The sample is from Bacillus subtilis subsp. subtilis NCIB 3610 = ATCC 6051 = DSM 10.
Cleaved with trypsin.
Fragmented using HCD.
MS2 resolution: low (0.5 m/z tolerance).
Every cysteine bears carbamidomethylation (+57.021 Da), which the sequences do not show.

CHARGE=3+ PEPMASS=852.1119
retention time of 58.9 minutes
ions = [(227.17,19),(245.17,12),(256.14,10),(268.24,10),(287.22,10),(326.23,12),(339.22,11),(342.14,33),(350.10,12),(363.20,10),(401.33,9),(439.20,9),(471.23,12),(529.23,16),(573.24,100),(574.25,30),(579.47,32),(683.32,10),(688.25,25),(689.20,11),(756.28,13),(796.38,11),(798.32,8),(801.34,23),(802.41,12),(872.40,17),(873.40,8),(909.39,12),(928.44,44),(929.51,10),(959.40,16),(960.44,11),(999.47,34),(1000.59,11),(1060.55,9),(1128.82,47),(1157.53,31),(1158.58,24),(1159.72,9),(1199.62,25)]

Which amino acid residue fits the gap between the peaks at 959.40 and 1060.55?
A residue mass of 101.05, that of threonine (T), matches the observed gap of 101.15.

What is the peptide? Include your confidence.
1. ALATNPDILLMDEPTSALDPISTR (high)

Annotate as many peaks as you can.
363.20 -> y3 | 573.24 -> y5 | 287.22 -> y5++ | 688.25 -> y6 | 801.34 -> y7 | 401.33 -> y7++ | 872.40 -> y8 | 959.40 -> y9 | 1060.55 -> y10 | 1157.53 -> y11 | 579.47 -> y11++ | 256.14 -> b3 | 471.23 -> b5 | 683.32 -> b7 | 342.14 -> b7++ | 796.38 -> b8 | 909.39 -> b9 | 798.32 -> b15++ | 574.25 -> y5 M+1 | 689.20 -> y6 M+1 | 802.41 -> y7 M+1 | 873.40 -> y8 M+1 | 960.44 -> y9 M+1 | 1158.58 -> y11 M+1

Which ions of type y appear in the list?
y3, y5, y6, y7, y8, y9, y10 and y11.

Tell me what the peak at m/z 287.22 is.
m/z 287.22: y5++, the last 5 residues (PISTR), charge 2+.